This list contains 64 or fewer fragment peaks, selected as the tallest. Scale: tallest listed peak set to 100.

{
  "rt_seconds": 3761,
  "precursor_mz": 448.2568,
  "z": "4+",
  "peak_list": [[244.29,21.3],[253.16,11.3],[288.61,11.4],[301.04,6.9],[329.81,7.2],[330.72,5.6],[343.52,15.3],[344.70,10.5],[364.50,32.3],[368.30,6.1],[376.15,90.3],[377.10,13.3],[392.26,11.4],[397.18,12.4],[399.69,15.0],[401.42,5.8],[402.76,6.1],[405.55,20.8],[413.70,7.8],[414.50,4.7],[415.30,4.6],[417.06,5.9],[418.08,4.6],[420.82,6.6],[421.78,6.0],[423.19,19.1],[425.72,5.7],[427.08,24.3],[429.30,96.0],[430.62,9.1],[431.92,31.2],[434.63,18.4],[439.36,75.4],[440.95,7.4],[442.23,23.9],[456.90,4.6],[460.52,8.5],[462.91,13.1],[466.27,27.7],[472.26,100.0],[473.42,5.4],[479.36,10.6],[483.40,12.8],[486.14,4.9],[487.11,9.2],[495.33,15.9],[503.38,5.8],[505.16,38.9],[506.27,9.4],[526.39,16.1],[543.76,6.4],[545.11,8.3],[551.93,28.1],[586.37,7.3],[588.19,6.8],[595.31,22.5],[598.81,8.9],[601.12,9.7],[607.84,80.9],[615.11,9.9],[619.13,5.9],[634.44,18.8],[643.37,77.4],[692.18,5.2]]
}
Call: [TMT6plex]-LEESLREQAEK[TMT6plex] [very strong, 99%]
Monoisotopic mass: 1788.9987 Da
Mass error: -0.4 ppm
Share of listed intensity explained: 40%
Source protein: ATP-sensitive inward rectifier potassium channel 10 (Kcnj10, Q9JM63)
Species: Mus musculus
Observed mass: 1788.998 Da
Fragment annotation: 376.15: y1; 377.10: y1 isotope; 472.26: b2; 473.42: b2 isotope; 479.36: b6++; 495.33: y6++; 505.16: y2; 506.27: y2 isotope; 551.93: y7++; 595.31: y8++; 607.84: b8++; 643.37: b9++

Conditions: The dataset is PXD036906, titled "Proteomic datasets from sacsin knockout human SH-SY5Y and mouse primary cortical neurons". The sample analysed here came from Mus musculus. Digestion: trypsin. Tandem mass spectra were obtained by CID. MS2 resolution: low (0.5 m/z tolerance).